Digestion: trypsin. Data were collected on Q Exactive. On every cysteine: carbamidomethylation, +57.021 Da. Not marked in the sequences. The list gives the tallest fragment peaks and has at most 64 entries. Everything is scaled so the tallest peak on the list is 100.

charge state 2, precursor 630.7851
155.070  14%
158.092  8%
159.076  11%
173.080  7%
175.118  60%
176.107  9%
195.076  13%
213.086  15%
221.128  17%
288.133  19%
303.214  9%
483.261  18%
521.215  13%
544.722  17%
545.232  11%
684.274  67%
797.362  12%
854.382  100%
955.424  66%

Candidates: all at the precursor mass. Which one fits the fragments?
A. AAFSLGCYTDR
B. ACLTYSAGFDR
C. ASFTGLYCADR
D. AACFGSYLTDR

C
b and y ions that find a matching peak: 1 for A, 1 for B, 7 for C and 1 for D.

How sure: secure
Fragment matches: 158.092 (y(1)-NH3) | 159.076 (b(2)) | 175.118 (y(1)) | 288.133 (b(3)-H2O) | 521.215 (y(4)) | 684.274 (y(5)) | 797.362 (y(6)) | 854.382 (y(7)) | 955.424 (y(8))